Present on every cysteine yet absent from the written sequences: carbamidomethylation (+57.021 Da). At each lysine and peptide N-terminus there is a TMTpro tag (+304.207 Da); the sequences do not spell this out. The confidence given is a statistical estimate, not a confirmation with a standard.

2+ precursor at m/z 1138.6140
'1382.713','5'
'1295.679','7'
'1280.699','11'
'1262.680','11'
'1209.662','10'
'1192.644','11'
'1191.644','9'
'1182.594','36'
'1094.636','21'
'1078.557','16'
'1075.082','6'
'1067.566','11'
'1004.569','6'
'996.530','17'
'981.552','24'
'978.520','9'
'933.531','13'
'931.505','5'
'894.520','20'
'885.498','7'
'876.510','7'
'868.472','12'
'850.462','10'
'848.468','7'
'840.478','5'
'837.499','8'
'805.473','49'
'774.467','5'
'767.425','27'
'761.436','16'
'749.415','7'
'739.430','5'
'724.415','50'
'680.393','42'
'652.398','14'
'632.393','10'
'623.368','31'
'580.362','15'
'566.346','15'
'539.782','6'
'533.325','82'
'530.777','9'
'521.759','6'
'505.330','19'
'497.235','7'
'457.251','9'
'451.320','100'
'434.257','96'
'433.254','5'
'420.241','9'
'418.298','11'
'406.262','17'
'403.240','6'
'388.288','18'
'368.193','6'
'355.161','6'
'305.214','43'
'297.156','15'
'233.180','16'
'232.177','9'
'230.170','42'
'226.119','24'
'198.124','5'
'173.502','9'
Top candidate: EVFSTQADLSGITGDK
Probability: 0.99
Bond coverage: 15 of 15; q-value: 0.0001; Neutral mass: 2275.213 Da
Explained peaks:
- 305.214: intact tag
- 406.262: a1
- 434.257: b1
- 451.320: y1
- 505.330: a2
- 533.325: b2
- 566.346: y2
- 623.368: y3
- 652.398: a3
- 680.393: b3
- 724.415: y4
- 739.430: a4
- 749.415: b4-H2O
- 767.425: b4
- 837.499: y5
- 840.478: a5
- 850.462: b5-H2O
- 868.472: b5
- 876.510: y6-H2O
- 894.520: y6
- 978.520: b6-H2O
- 981.552: y7
- 996.530: b6
- 1067.566: b7
- 1094.636: y8
- 1182.594: b8
- 1191.644: y9-H2O
- 1192.644: y9-NH3
- 1209.662: y9
- 1262.680: y10-H2O
- 1280.699: y10
- 1295.679: b9
- 1382.713: b10

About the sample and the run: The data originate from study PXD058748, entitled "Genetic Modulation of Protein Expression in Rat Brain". The sample was prepared from Rattus norvegicus. Protein digestion was performed with trypsin. These are HCD spectra acquired on Orbitrap Fusion.